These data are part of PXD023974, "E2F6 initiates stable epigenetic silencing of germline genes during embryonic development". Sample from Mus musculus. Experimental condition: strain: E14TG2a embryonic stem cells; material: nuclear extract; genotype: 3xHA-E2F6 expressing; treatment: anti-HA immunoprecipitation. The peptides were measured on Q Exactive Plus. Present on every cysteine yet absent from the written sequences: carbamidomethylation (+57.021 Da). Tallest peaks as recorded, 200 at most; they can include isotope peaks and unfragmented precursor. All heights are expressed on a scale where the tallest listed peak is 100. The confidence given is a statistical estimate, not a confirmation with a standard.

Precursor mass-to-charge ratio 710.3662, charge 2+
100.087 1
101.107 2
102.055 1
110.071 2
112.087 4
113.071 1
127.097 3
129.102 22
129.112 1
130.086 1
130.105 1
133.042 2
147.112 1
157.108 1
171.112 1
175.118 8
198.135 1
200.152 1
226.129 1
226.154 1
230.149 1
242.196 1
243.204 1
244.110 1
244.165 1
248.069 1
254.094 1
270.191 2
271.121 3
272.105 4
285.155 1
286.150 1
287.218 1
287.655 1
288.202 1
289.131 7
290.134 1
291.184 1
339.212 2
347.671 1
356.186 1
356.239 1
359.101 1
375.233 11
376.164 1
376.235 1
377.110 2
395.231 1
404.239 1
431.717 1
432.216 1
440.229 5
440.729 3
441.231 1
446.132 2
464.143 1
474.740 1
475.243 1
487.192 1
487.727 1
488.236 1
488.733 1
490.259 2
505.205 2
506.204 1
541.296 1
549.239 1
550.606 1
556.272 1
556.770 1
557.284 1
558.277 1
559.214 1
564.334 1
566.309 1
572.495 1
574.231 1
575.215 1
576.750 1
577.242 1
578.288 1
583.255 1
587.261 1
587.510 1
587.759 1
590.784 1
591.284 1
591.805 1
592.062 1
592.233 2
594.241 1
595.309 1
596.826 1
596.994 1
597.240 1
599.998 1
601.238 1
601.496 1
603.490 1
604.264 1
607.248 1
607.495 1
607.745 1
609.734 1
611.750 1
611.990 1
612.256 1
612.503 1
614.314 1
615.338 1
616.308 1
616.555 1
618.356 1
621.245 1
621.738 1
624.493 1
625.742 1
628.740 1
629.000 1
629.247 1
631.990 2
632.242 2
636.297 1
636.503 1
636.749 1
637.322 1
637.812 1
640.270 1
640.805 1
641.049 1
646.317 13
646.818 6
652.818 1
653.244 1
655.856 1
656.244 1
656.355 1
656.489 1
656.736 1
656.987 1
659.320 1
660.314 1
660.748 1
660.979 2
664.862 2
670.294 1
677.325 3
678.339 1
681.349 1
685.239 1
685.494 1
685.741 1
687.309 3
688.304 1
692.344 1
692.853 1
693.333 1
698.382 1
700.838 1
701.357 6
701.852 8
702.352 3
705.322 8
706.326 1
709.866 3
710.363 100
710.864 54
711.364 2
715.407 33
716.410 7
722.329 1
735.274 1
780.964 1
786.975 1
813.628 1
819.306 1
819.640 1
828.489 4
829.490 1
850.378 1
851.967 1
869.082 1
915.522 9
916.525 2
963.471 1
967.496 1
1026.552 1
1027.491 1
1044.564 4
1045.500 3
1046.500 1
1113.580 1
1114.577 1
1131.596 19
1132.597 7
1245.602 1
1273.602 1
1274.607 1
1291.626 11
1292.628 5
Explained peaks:
ion	m/z
a1+	101.107
imm E	102.055
imm R-NH3	112.087
imm R	129.112
imm C(cam)	133.042
y1-H2O+	157.108
y1+	175.118
PK internal	226.154
CS internal	248.069
y2-H2O+	270.191
b2-H2O+	271.121
b2-NH3+	272.105
y2+	288.202
b2+	289.131
b2+ iso1	290.134
CSE-H2O internal	359.101
y3+	375.233
b3+	376.164
y3+ iso1	376.235
CSE internal	377.110
CSES internal	464.143
b4-H2O+	487.192
y4+	490.259
b4+	505.205
b4+ iso1	506.204
PKDSL internal	541.296
b5-H2O+	574.231
b5-NH3+	575.215
b5+	592.233
y5+	618.356
y11++	646.317
y11++ iso1	646.818
a6+	677.325
a6+ iso1	678.339
b6-H2O+	687.309
b6-H2O+ iso1	688.304
y6-NH3+	698.382
precursor-H2O++	701.357
precursor-NH3++	701.852
precursor-NH3++ iso1	702.352
b6+	705.322
b6+ iso1	706.326
precursor++	710.363
precursor++ iso1	710.864
precursor++ iso2	711.364
y6+	715.407
y6+ iso1	716.410
y7+	828.489
y7+ iso1	829.490
y8+	915.522
y8+ iso1	916.525
y9-H2O+	1026.552
b9-H2O+	1027.491
y9+	1044.564
b9+	1045.500
b9+ iso1	1046.500
y10-H2O+	1113.580
y10-H2O+ iso1	1114.577
y10+	1131.596
y10+ iso1	1132.597
b11+	1245.602
y11-NH3+	1274.607
y11+	1291.626
y11+ iso1	1292.628
Best match: KCSESIPKDSLR, 0.99
Explained intensity: 73%
Bond coverage: 11 of 11
Order not fixed by the main ion series: none